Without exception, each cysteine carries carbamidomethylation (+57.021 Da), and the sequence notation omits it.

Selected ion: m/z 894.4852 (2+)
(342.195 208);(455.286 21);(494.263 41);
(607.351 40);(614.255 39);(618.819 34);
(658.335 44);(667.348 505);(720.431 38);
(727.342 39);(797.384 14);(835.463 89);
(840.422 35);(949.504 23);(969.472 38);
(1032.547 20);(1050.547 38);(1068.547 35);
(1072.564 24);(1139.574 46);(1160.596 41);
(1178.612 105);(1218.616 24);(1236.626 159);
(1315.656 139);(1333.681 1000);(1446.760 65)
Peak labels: 614.255 [y5] | 727.342 [y6 +I] | 840.422 [y7 +I] | 969.472 [y8 +E] | 1068.547 [y9 +V] | 1139.574 [y10 +A] | 1236.626 [y11 +P] | 618.819 [y11++] | 1333.681 [y12 +P] | 667.348 [y12++] | 1446.760 [y13 +L] | 455.286 [b4] | 720.431 [b7 +PPA] | 1218.616 [y11-H2O] | 1315.656 [y12-H2O] | 658.335 [y12-H2O++] | 494.263 [int(PPAVE)] | 607.351 [int(PPAVEI)]
Best candidate: DIILPPAVEIIDNTQH, 99%
Molecular formula: C80H130N20O26
Theoretical neutral mass: 1786.9465 Da
Precursor error: +5.2 ppm
Share of listed intensity explained: 81%
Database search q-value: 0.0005
Neutral mass: 1786.956 Da
Specificity: one end was not made by the enzyme

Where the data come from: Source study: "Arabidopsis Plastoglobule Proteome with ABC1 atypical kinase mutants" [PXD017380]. Sample origin: Arabidopsis thaliana. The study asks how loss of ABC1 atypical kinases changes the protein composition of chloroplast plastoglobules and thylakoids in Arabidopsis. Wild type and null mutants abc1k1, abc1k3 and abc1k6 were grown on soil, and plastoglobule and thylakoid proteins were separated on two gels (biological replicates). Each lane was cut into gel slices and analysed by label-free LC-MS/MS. Sample details: strain: Col-0; time: 2.5 weeks growth; medium: soil, 16 hour photoperiod. Proteolytic enzyme: trypsin. Run on Q Exactive.